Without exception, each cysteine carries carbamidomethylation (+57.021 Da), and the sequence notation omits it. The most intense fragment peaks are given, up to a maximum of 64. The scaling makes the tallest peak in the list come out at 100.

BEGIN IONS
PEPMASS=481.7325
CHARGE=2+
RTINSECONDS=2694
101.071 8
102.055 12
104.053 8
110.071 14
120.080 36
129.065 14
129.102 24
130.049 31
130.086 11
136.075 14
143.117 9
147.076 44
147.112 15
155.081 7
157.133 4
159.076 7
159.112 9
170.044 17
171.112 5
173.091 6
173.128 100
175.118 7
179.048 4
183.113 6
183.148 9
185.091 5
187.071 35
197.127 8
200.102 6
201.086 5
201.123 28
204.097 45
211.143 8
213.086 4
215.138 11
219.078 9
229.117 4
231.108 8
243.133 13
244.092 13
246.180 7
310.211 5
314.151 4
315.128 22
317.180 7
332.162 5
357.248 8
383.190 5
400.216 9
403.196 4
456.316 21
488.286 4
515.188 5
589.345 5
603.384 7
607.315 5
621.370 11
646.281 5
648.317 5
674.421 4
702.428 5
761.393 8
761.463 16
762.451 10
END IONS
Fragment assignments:
y(1) +Q	147.076
y(2) +G	204.097
y(3) +I	317.180
b(2) +AG	129.065
b(3) +A	200.102
b(4) +D	315.128
b(7) +ISM	646.281
y(1)-NH3	130.049
y(2)-NH3	187.071
a(2)	101.071
int(GAD)	244.092
int(ISM-H2O)	314.151
int(ISM)	332.162
imm M	104.053
Peptide call: AGADISMIGQ (99%)
Molecular formula: C39H67N11O15S | Theoretical neutral mass: 961.4539 Da | Bonds covered: 6 of 9 | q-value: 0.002 | Protein match: Heat shock protein HSP 90-alpha-like (LOC116301725, A0A6P8IJR4) | Measured neutral mass: 961.450 Da | Peptide ends: one end was not made by the enzyme

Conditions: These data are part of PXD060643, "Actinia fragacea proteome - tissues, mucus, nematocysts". Sampled organism(s): Actinia fragacea. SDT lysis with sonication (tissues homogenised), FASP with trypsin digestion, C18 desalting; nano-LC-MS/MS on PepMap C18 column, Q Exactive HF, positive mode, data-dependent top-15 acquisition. Recorded for this sample: extract: SDT buffer protein extract, trypsin digest. Protease: trypsin. Spectra were recorded on Q Exactive HF using HCD fragmentation.